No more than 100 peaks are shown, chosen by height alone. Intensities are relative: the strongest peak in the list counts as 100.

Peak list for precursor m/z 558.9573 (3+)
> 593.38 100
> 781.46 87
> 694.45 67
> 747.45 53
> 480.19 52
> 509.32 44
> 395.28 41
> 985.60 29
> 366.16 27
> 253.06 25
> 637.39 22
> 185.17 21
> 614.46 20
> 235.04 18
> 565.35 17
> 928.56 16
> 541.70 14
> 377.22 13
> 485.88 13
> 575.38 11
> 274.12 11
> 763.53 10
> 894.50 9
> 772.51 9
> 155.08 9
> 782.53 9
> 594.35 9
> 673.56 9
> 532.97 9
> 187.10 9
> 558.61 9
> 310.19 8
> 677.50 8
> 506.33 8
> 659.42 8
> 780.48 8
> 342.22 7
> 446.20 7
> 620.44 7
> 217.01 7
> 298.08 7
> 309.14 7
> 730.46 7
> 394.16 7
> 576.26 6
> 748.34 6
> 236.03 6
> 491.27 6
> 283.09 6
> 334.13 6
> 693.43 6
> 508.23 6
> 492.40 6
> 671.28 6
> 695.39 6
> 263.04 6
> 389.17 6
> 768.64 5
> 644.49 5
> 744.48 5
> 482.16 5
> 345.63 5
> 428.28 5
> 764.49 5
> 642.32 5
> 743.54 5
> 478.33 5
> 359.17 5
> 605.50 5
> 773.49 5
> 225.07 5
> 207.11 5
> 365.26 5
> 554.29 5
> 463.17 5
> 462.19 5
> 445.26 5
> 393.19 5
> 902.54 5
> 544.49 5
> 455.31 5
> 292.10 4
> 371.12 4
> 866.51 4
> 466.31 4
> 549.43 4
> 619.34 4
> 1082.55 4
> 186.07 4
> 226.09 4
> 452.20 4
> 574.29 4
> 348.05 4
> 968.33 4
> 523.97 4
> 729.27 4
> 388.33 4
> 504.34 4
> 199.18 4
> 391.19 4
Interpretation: DHINLPGFSGQNPLR[Label:13C(6)15N(4)] (99%)
PTMs: a heavy SILAC label on R15 | Calculated mass: 1673.8513 Da | Matched intensity: 61% | Source protein: Purine nucleoside phosphorylase (PNP, P00491) | Taxon: Homo sapiens | Order not fixed by the main ion series: P13-L14
Fragment assignments:
* 185.17 = y1
* 235.04 = b2-H2O
* 253.06 = b2
* 366.16 = b3
* 377.22 = y3-H2O
* 395.28 = y3
* 480.19 = b4
* 509.32 = y4
* 532.97 = y10-H2O 2+
* 541.70 = y10 2+
* 565.35 = a5
* 593.38 = b5
* 594.35 = b5 isotope
* 637.39 = y5
* 677.50 = y6-NH3
* 694.45 = y6
* 695.39 = y6 isotope
* 747.45 = b7
* 748.34 = b7 isotope
* 780.48 = y14 2+
* 781.46 = y7
* 782.53 = y7 isotope
* 894.50 = b8
* 928.56 = y8
* 985.60 = y9
* 1082.55 = y10

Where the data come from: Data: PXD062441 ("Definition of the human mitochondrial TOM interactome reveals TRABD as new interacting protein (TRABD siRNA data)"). This one is from Homo sapiens. Conditions of this sample: strain: HEK293 Flp-In T-REx; material: whole cell lysate; medium: SILAC DMEM high glucose with 10% dialyzed FBS; time: 72 h after siRNA transfection; silac mix: TRABD siRNA versus non-targeting siRNA. The peptides come from proteins digested with trypsin. Fragmentation by HCD; spectra measured on Orbitrap Ascend. Fragment masses are of low resolution, good to about 0.5 m/z.